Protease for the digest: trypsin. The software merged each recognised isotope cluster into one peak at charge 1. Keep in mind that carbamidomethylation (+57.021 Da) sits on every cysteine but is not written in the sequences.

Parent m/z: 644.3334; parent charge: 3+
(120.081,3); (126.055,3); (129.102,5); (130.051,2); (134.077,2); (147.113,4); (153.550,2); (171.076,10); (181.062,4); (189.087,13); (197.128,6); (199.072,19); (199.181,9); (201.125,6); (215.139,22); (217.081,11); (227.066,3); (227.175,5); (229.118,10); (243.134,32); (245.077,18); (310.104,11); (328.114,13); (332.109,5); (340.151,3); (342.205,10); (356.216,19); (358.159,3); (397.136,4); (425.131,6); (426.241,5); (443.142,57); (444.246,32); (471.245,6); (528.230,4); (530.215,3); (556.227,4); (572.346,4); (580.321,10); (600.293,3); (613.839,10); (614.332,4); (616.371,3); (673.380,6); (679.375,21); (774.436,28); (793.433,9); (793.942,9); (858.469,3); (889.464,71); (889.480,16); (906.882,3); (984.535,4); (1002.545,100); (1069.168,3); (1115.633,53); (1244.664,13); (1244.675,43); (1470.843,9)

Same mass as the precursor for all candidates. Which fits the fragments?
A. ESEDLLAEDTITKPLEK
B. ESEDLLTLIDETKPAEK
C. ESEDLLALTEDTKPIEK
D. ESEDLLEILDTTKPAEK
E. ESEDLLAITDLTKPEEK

Which one? D, ESEDLLEILDTTKPAEK.

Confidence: 99%
Fragment ions: 129.102 [y1-18]; 147.113 [y1]; 189.087 [a2]; 199.072 [b2-18]; 199.181 [int LL-28]; 201.125 [int DL-28]; 215.139 [int LE-28]; 217.081 [b2]; 227.066 [int ED-18]; 227.175 [int LL]; 229.118 [int DL]; 243.134 [int LE]; 245.077 [int ED]; 328.114 [b3-18]; 332.109 [int SED]; 340.151 [int EDL-18]; 342.205 [int DLL]; 356.216 [int LLE]; 358.159 [int EDL]; 426.241 [y4-18]; 443.142 [b4-18]; 444.246 [y4]; 471.245 [int EDLL]; 556.227 [b5-18]; 572.346 [y5]; 613.839 [y11-18^2]; 614.332 [y11-17^2]; 673.380 [y6]; 679.375 [y12^2]; 774.436 [y7]; 793.433 [y14^2]; 793.942 [y14^2 iso1]; 889.464 [y8]; 984.535 [y9-18]; 1002.545 [y9]; 1115.633 [y10]; 1244.675 [y11]; 1470.843 [y13]